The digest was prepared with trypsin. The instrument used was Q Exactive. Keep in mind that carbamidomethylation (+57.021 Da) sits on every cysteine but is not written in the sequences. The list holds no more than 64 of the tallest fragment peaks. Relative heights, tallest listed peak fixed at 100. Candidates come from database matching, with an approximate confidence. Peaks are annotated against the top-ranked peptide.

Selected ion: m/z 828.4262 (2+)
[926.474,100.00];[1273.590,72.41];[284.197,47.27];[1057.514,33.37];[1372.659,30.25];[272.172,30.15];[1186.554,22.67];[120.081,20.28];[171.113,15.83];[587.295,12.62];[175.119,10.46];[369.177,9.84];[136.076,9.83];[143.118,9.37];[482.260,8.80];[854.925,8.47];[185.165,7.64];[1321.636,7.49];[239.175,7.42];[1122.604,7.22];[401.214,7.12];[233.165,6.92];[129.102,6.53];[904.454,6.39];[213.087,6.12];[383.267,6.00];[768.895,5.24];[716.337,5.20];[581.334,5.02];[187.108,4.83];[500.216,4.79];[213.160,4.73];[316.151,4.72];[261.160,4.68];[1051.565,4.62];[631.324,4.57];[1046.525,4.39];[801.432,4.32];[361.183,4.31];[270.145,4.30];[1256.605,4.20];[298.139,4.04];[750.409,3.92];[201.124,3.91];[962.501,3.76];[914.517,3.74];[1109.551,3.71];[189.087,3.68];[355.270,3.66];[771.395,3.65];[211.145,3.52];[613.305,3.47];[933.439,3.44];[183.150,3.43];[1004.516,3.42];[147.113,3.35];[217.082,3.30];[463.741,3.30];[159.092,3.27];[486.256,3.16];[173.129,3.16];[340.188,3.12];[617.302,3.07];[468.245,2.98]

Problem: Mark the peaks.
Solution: 175.119: y1 +R; 272.172: y2 +P; 401.214: y3 +E; 587.295: y4 +W; 716.337: y5 +E; 926.474: y7 +PI; 463.741: y7^2+; 1057.514: y8 +M; 1186.554: y9 +E; 1273.590: y10 +S; 1372.659: y11 +V; 171.113: b2 +GL; 284.197: b3 +I; 383.267: b4 +V; 581.334: b6-18; 143.118: a2; 355.270: a4; 183.150: int(PI-28); 185.165: int(IV-28); 187.108: int(VS); 189.087: int(SE-28); 211.145: int(PI); 213.160: int(IV); 217.082: int(SE); 298.139: int(VSE-18); 316.151: int(VSE); 340.188: int(PIE); 159.092: immonium W

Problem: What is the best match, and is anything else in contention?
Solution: GLIVSEMPIEWEPR - 99%

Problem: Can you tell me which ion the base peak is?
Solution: m/z 926.474 corresponds to y7, i.e. the last 7 residues (PIEWEPR), charge 1+.

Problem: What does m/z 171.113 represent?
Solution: m/z 171.113 is due to b2, that is, the first 2 residues (GL), charge 1+.

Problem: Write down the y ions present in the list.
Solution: y1, y2, y3, y4, y5, y7, y8, y9, y10 and y11.

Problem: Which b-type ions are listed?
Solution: b2, b3 and b4.